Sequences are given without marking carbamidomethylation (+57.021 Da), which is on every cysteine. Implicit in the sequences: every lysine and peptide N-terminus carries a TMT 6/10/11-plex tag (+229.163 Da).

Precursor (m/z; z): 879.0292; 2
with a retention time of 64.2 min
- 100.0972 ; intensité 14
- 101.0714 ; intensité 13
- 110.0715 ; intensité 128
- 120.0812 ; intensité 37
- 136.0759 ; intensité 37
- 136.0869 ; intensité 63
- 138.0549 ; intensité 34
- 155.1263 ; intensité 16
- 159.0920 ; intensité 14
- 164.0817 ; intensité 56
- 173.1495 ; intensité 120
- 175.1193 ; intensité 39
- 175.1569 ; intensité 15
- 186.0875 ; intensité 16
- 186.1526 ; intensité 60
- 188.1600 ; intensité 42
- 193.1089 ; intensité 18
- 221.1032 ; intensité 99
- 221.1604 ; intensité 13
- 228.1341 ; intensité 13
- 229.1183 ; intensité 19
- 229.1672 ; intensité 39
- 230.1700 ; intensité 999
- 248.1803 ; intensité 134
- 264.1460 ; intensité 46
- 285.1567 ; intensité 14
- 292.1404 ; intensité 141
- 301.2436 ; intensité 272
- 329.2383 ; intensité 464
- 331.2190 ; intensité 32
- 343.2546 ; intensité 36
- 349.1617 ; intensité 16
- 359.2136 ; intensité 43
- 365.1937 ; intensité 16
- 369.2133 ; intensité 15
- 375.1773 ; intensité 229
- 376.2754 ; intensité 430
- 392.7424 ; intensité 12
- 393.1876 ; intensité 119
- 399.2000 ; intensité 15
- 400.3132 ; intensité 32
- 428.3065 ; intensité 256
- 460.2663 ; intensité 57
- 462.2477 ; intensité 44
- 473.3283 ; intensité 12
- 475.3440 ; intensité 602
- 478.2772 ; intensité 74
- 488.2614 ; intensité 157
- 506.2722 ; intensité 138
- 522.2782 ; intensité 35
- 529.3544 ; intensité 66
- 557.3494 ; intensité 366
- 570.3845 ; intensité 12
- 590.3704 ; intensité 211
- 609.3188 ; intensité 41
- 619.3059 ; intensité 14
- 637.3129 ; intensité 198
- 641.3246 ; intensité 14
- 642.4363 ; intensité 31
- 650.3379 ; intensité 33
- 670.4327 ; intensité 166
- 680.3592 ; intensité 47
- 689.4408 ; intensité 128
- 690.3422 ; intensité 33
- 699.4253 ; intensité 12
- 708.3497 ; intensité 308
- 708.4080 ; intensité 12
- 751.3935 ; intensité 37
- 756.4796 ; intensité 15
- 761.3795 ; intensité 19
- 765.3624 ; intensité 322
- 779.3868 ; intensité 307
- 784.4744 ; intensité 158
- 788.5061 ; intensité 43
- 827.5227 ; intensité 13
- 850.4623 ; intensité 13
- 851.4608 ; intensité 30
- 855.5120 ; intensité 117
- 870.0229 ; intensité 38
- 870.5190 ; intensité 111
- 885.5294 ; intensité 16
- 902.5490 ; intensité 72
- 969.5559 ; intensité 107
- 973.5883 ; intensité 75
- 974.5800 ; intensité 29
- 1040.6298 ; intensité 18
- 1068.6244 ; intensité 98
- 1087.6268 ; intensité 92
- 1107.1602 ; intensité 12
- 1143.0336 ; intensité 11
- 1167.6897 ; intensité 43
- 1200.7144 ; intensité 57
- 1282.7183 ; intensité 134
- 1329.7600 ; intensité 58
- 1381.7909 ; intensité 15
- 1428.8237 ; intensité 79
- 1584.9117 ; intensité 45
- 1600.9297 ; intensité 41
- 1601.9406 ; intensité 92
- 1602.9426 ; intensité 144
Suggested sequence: VVELNANVVDVK, probability 0.99
Calculated mass: 1756.0500 Da
Mass error: -3.5 ppm
Matched intensity: 57%
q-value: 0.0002
Measured neutral mass: 1756.044 Da
Order taken from the database: none
Assigned peaks:
376.2754: y1
475.3440: y2
590.3704: y3
689.4408: y4
788.5061: y5
902.5490: y6
973.5883: y7
1087.6268: y8
1200.7144: y9
1329.7600: y10
1428.8237: y11
329.2383: b1
428.3065: b2
557.3494: b3
670.4327: b4
784.4744: b5
855.5120: b6
969.5559: b7
1068.6244: b8
1167.6897: b9
1282.7183: b10
1381.7909: b11
885.5294: y6-NH3
301.2436: a1
400.3132: a2
529.3544: a3
642.4363: a4
756.4796: a5
827.5227: a6
1040.6298: a8
870.0229: parent-H2O²⁺
870.5190: parent-NH3²⁺
186.0875: int(NA)
228.1341: int(LN)
229.1183: int(VE)
285.1567: int(ANV)
399.2000: int(NANV)
230.1700: intact tag

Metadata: enzyme=trypsin. Note that the data were acquired on Q Exactive with HCD fragmentation.